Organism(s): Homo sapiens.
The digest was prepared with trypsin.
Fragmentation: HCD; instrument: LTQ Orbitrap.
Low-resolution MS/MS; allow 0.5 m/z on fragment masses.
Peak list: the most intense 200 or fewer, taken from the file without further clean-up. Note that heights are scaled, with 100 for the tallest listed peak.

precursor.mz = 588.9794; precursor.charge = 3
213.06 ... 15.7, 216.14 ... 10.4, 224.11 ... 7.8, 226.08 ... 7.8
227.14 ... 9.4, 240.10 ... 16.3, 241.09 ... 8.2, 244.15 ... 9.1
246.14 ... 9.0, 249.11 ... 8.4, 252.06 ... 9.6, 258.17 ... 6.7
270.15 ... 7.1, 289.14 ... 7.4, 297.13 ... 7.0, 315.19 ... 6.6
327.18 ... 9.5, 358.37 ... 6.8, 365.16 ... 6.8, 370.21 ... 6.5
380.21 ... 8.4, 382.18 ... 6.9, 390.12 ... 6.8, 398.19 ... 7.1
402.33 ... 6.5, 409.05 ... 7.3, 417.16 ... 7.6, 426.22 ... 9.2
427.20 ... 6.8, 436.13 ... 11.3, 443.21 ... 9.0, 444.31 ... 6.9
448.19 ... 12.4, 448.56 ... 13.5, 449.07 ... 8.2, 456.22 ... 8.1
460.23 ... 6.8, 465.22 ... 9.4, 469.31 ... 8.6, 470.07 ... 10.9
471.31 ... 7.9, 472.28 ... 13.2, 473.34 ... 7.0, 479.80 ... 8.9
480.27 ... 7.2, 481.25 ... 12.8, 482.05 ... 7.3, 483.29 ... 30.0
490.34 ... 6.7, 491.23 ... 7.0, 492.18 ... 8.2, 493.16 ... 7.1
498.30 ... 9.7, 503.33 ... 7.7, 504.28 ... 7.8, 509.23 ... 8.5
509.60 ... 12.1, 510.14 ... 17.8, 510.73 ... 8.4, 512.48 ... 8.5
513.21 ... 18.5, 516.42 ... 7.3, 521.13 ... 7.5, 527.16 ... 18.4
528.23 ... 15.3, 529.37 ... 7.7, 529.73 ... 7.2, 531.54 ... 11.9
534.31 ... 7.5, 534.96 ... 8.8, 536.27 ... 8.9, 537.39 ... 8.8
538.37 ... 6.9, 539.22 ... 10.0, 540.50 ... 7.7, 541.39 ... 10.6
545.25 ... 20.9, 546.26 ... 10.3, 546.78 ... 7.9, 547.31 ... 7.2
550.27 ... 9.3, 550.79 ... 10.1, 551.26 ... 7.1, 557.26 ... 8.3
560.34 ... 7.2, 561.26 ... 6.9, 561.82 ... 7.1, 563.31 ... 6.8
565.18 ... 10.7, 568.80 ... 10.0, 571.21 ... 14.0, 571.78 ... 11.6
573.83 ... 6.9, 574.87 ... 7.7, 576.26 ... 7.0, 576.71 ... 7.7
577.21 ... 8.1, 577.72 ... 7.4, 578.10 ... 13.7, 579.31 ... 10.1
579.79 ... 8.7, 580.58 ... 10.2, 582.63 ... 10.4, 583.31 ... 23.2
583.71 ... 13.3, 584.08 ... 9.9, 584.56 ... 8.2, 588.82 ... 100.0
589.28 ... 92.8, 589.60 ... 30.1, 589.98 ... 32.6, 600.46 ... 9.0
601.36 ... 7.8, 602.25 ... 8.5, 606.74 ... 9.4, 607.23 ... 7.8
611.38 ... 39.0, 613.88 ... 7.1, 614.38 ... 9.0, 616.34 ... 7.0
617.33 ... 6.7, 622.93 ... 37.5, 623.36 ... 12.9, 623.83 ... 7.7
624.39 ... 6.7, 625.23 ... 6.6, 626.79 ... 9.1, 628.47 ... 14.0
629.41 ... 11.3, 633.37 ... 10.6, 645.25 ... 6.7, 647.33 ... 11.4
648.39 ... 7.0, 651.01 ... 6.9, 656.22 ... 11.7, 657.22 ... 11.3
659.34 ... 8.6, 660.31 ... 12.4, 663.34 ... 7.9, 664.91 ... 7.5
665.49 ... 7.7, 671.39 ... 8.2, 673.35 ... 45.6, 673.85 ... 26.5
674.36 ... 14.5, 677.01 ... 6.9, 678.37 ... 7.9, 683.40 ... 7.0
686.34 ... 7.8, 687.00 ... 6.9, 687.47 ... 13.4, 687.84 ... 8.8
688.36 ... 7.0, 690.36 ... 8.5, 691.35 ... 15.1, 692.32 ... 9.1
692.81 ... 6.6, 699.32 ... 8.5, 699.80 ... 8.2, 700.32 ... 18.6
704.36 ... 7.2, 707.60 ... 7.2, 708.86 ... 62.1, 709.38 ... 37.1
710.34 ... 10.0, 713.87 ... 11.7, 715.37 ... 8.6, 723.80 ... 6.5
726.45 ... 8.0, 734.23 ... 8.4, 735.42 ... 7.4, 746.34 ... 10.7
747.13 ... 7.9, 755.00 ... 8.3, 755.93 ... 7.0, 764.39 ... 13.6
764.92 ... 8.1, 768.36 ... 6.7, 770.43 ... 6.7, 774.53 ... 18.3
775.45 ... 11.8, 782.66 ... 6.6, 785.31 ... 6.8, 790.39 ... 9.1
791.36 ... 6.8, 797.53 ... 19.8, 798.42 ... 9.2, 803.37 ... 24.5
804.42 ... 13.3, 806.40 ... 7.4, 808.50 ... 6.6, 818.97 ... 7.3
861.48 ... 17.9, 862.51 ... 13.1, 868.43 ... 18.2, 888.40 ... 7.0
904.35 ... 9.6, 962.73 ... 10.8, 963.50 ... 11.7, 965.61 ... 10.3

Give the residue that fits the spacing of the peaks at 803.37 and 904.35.
The gap equals 100.98 and corresponds to threonine (T), which has a residue mass of 101.05.

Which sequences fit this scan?
#1 KGEETEETSSSKLLVK | high, 99%

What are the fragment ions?
246.14  y2
315.19  b3
472.28  y4
545.25  b5
600.46  y5
687.47  y6
774.53  y7
775.45  y7 M+1
803.37  b7
804.42  b7 M+1
904.35  b8

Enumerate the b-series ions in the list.
b3, b5, b7 and b8.

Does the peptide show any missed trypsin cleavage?
Yes: after K1 and K12 (2 in all).

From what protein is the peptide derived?
Craniofacial development protein 1 (CFDP1, Q9UEE9), residues 135 to 150.